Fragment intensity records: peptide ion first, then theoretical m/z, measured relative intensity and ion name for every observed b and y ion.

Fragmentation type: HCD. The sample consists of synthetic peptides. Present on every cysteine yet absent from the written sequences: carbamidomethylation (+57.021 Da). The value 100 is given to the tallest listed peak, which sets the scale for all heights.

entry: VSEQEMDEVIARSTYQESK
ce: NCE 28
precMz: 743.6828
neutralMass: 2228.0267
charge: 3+
peaks:
  147.113: 8  # y1
  187.108: 21  # b2
  234.145: 18  # y2
  316.150: 2  # b3
  363.187: 4  # y3
  444.209: 4  # b4
  535.267: 10  # y9^2+
  573.251: 3  # b5
  591.809: 21  # y10^2+
  641.344: 13  # y11^2+
  654.309: 4  # y5
  705.865: 20  # y12^2+
  755.357: 3  # y6
  763.378: 51  # y13^2+
  828.898: 87  # y14^2+
  842.389: 3  # y7
  893.420: 100  # y15^2+
  957.449: 69  # y16^2+
  1021.970: 54  # y17^2+
  1065.486: 78  # y18^2+
  1069.527: 4  # y9
  1182.611: 9  # y10

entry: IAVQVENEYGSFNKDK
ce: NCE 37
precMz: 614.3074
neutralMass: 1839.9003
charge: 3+
peaks:
  147.113: 34  # y1
  185.128: 100  # b2
  262.140: 28  # y2
  284.197: 18  # b3
  390.235: 20  # y3
  412.255: 18  # b4
  504.278: 28  # y4
  601.278: 10  # y10^2+
  651.346: 17  # y5
  665.799: 6  # y11^2+
  715.333: 8  # y12^2+
  738.378: 20  # y6
  795.400: 76  # y7
  958.463: 52  # y8
  1087.505: 16  # y9
  1201.548: 24  # y10
  1330.591: 27  # y11
  1429.659: 20  # y12

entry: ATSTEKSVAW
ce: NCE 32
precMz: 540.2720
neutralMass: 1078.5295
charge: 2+
peaks:
  173.092: 37  # b2
  205.097: 100  # y1
  276.134: 49  # y2
  490.214: 4  # b5
  590.330: 13  # y5
  618.309: 7  # b6
  705.341: 16  # b7
  719.372: 15  # y6
  804.410: 21  # b8
  820.420: 15  # y7
  875.447: 24  # b9
  907.452: 45  # y8

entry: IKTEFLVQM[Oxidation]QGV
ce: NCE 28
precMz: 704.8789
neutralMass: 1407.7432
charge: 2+
peaks:
  118.086: 11  # y1
  175.108: 28  # y2
  242.186: 56  # b2
  303.166: 60  # y3
  343.234: 15  # b3
  450.202: 88  # y4
  472.277: 27  # b4
  553.799: 21  # b9^2+
  578.260: 72  # y5
  617.829: 8  # b10^2+
  619.345: 60  # b5
  646.339: 17  # b11^2+
  648.337: 12  # y11^2+
  677.329: 42  # y6
  732.429: 88  # b6
  790.413: 21  # y7
  831.497: 100  # b7
  937.481: 11  # y8
  959.556: 55  # b8
  1106.591: 25  # b9